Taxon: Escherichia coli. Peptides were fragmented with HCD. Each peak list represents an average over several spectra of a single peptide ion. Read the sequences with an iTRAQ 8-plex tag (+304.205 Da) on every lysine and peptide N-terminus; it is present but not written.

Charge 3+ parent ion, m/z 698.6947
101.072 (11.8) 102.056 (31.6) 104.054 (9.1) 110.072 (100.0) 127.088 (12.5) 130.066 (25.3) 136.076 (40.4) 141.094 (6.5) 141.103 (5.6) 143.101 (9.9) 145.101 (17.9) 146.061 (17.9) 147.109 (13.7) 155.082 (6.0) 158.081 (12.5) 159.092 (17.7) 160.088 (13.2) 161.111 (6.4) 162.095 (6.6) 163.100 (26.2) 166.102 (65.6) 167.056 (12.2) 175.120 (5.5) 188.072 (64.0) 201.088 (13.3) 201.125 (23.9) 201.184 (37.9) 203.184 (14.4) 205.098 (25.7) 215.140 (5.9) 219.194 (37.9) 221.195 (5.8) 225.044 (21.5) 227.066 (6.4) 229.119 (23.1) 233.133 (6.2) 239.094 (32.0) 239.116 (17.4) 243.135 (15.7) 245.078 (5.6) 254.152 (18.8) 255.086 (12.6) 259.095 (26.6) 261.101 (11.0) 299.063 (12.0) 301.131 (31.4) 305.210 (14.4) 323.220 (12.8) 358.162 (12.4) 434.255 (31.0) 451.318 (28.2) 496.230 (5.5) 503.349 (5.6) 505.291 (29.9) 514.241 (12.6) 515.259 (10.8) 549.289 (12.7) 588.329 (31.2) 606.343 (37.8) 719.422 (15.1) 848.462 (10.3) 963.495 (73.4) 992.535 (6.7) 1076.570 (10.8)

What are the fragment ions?
205.098 -> y1 +W, 514.241 -> y4 +HTA, 434.255 -> b1 +E, 505.291 -> b2 +A, 606.343 -> b3 +T, 719.422 -> b4 +L, 848.462 -> b5 +E, 963.495 -> b6 +D, 1076.570 -> b7 +I, 496.230 -> y4-H2O, 588.329 -> b3-H2O, 358.162 -> int LED, 515.259 -> int LYHT, 102.056 -> immonium E, 110.072 -> immonium H, 136.076 -> immonium Y, 159.092 -> immonium W, 305.210 -> cleaved tag

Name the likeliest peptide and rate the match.
* EATLEDIVELYHTAW [99%]

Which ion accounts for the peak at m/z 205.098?
m/z 205.098 is y1: the last residue (W), charge 1+.

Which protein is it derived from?
Lactaldehyde reductase (fucO, P0A9S1), residues 368 to 382.